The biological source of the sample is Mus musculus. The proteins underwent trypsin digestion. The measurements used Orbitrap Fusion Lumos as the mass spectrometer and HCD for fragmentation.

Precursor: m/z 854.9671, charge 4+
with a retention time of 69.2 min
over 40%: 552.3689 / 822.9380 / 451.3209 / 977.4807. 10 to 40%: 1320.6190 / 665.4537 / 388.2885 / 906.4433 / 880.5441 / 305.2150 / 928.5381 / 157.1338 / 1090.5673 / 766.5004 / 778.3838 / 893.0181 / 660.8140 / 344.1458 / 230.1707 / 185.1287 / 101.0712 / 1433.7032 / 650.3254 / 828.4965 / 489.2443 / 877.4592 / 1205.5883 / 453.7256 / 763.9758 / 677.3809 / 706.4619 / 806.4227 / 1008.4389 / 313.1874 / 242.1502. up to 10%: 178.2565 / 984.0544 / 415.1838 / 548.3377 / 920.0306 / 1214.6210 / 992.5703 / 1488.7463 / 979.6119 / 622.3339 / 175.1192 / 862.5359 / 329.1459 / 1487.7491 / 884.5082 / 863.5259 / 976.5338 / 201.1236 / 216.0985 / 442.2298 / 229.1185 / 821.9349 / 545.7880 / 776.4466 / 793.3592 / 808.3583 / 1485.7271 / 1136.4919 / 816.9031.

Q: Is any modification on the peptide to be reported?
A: Yes: a TMTpro tag on K19 and a TMTpro tag on K25.

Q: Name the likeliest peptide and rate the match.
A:
1. ALQEAHQQALDDLQAEEDK(tmtpro)VNTLTK(tmtpro) - 90%

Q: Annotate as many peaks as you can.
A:
451.3209  y1+
552.3689  y2+
665.4537  y3+
766.5004  y4+
880.5441  y5+
979.6119  y6+
706.4619  y7++
763.9758  y8++
828.4965  y9++
893.0181  y10++
928.5381  y11++
992.5703  y12++
185.1287  b2+
313.1874  b3+
442.2298  b4+
650.3254  b6+
778.3838  b7+
906.4433  b8+
453.7256  b8++
977.4807  b9+
489.2443  b9++
1090.5673  b10+
545.7880  b10++
1205.5883  b11+
1320.6190  b12+
660.8140  b12++
1433.7032  b13+
816.9031  b15++
862.5359  y5-H2O+
884.5082  y10-NH3++
920.0306  y11-NH3++
984.0544  y12-NH3++
157.1338  a2+
622.3339  a6+
201.1236  internal LD-CO
216.0985  internal NT
229.1185  internal LD
242.1502  internal LQ
329.1459  internal QEA
344.1458  internal LDD
415.1838  internal ALDD
548.3377  internal DK(tmtpro)
677.3809  internal EDK(tmtpro)
776.4466  internal EDK(tmtpro)V
806.4227  internal EEDK(tmtpro)
101.0712  Q immonium
305.2150  intact tag

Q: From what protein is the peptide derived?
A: Myosin-6 (Myh6, Q02566), residues 1000 to 1024; it is shared, with other genes numbering 1.

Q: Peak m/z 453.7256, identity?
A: The peak at m/z 453.7256 is b8++: the first 8 residues (ALQEAHQQ), charge 2+.

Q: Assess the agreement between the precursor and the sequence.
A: Using the theoretical m/z of 854.9593, one obtains an error of +9.1 ppm.

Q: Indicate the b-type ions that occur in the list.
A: b2, b3, b4, b6, b7, b8, b9, b10, b11, b12, b13 and b15.